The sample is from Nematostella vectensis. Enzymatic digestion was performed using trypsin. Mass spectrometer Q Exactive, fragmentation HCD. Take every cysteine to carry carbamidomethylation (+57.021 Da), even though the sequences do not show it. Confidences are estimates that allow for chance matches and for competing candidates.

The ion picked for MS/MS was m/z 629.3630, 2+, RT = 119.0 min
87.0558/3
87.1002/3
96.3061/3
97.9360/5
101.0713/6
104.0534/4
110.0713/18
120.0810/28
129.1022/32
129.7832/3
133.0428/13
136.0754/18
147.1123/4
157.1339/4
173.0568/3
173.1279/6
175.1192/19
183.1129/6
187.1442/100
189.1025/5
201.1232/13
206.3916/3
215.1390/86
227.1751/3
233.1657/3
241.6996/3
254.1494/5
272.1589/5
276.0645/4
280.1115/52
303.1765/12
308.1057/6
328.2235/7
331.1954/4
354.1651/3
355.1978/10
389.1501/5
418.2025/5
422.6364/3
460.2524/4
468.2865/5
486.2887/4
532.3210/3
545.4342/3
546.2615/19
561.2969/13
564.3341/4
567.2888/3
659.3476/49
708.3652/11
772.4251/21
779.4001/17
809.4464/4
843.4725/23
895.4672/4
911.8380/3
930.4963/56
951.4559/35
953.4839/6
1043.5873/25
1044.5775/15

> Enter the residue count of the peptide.
12 residues long.

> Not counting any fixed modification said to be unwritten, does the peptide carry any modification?
No modification to report.

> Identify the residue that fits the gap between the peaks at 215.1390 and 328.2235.
Gap: 113.0845 | Match: leucine or isoleucine (L/I) | Residue mass: 113.0841

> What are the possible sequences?
* TLLSAILQDAGR [0.99]

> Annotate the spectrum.
y1 = 175.1192 | y3 = 303.1765 | y4 = 418.2025 | y5 = 546.2615 | y6 = 659.3476 | y7 = 772.4251 | y8 = 843.4725 | y9 = 930.4963 | y10 = 1043.5873 | b2 = 215.1390 | b3 = 328.2235 | b5 = 486.2887 | b5-18 = 468.2865 | a2 = 187.1442 | int(LS-28) = 173.1279 | int(LS-18) = 183.1129 | int(LS) = 201.1232 | int(LL) = 227.1751 | int(LSA-18) = 254.1494 | int(LSA) = 272.1589 | imm Q = 101.0713

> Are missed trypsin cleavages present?
No, none.